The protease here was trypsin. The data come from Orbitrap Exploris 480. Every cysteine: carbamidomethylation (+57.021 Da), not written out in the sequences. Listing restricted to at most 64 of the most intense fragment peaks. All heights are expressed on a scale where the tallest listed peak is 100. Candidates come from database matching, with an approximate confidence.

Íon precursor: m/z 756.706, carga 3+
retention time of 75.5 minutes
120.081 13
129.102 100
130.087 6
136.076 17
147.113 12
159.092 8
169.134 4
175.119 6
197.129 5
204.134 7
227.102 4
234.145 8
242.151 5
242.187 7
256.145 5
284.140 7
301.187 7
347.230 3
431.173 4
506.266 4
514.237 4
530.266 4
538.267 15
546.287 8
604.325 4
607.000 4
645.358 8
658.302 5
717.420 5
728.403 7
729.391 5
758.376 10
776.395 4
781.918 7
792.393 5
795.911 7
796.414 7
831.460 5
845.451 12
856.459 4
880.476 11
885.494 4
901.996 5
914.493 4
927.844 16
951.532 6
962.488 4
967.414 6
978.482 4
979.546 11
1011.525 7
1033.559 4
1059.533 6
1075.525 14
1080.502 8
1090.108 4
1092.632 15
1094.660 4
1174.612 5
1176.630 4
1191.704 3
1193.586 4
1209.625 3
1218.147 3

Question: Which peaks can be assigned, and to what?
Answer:
147.113	y1
204.134	y2
546.287	y6
645.358	y7
792.393	y8
978.482	y9
1075.525	y10
538.267	y10²⁺
284.140	b5²⁺
967.414	b9
1080.502	b10
1193.586	b11
129.102	y1-H2O
130.087	y1-NH3
1011.525	y10-CH4SO
506.266	y10-CH4SO²⁺
431.173	internal PWM[Oxidation]
514.237	internal PMDGL
136.076	imm. Y
159.092	imm. W

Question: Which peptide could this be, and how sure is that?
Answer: SSYTKPMDGLLPWM[Oxidation]VGGEVGK - 99%

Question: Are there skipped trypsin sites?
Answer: It has none.

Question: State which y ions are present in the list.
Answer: y1, y2, y6, y7, y8, y9 and y10.

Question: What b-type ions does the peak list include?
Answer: b5, b9, b10 and b11.

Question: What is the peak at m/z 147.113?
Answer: Ion y1 is the peak at m/z 147.113: the last residue (K), charge 1+.